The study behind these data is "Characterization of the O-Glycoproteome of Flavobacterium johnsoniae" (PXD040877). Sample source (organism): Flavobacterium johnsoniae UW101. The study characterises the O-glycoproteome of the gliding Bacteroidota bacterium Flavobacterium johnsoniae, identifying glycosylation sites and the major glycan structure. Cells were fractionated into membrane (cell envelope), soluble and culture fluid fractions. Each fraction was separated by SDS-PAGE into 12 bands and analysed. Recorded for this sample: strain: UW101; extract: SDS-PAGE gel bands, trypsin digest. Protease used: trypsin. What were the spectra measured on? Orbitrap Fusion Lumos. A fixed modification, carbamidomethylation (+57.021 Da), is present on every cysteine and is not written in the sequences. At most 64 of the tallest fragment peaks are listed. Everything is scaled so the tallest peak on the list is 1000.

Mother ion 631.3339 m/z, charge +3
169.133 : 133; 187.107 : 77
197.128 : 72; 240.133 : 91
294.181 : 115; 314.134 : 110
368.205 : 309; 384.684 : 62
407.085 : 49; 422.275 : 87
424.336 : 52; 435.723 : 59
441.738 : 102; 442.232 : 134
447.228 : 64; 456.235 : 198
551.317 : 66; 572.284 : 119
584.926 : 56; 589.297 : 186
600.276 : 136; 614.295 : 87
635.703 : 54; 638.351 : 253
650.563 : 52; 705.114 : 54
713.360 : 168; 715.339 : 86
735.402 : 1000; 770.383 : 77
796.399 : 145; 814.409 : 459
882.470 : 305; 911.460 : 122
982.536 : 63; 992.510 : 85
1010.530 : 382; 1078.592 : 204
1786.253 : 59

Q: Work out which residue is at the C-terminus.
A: Lysine (K)

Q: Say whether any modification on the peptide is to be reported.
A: Nope.

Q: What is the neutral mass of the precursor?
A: First m/z − 1.00728, then × 3: 1890.980 Da.

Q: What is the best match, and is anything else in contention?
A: VSFEHLTPVFPSEKFK (prob. 0.99)

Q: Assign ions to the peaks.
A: 169.133 [int(PV-CO)], 187.107 [b(2)+], 197.128 [int(PV)], 294.181 [y(2)+], 314.134 [int(PSE)], 368.205 [y(6)++], 422.275 [y(3)+], 441.738 [y(7)++], 442.232 [int(PSEK)], 447.228 [b(8)-H2O++], 456.235 [b(8)++], 551.317 [y(4)+], 572.284 [a(5)+], 589.297 [int(PSEKF)], 600.276 [b(5)+], 638.351 [y(5)+], 713.360 [b(6)+], 735.402 [y(6)+], 796.399 [b(7)-H2O+], 814.409 [b(7)+], 882.470 [y(7)+], 911.460 [b(8)+], 982.536 [a(9)+], 992.510 [b(9)-H2O+], 1010.530 [b(9)+], 1078.592 [y(9)+]

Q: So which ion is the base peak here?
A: The signal at m/z 735.402 corresponds to y(6)+, namely the last 6 residues (PSEKFK), charge 1+.

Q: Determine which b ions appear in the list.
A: b2, b5, b6, b7, b8 and b9.

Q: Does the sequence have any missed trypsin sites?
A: The count is 1, after K14.